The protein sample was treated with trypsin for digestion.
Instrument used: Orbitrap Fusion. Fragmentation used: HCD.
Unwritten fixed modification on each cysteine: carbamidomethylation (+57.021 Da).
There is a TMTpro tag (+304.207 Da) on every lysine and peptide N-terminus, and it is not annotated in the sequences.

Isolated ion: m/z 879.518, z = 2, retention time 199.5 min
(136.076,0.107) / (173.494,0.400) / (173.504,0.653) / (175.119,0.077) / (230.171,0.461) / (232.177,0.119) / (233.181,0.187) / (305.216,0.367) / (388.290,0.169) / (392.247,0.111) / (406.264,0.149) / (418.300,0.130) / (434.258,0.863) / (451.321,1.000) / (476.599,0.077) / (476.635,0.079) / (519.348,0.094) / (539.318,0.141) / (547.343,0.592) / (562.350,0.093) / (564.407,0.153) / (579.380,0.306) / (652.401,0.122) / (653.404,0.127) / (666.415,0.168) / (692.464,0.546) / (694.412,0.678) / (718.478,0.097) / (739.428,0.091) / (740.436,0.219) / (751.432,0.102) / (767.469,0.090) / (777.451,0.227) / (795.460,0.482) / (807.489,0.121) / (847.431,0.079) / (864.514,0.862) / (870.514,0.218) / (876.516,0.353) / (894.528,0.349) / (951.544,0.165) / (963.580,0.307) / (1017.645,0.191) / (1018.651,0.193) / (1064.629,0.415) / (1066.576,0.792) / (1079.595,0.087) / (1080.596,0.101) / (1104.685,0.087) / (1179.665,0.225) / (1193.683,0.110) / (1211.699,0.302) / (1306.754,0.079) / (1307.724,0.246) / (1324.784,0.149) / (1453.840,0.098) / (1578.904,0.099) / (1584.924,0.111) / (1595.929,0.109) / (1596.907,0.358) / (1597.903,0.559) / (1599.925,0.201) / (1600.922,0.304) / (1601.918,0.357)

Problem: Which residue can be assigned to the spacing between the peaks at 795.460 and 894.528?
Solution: The gap is 99.068, which matches valine (V), residue mass 99.068.

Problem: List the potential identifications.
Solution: ELFTVGDLQK
Posterior probability: 99%

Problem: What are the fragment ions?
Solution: 451.321 = y1, 579.380 = y2, 692.464 = y3, 807.489 = y4, 864.514 = y5, 963.580 = y6, 1064.629 = y7, 1211.699 = y8, 1324.784 = y9, 434.258 = b1, 547.343 = b2, 694.412 = b3, 795.460 = b4, 894.528 = b5, 951.544 = b6, 1066.576 = b7, 1179.665 = b8, 1307.724 = b9, 562.350 = y2-NH3, 1193.683 = y8-H2O, 777.451 = b4-H2O, 876.516 = b5-H2O, 406.264 = a1, 519.348 = a2, 666.415 = a3, 767.469 = a4, 870.514 = parent-H2O++, 305.216 = whole tag

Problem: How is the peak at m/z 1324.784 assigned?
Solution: m/z 1324.784 represents y9, namely the last 9 residues (LFTVGDLQK), charge 1+.

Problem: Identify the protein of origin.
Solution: DNA excision repair protein ERCC-6-like (Ercc6l, Q8BHK9), residues 629 to 638.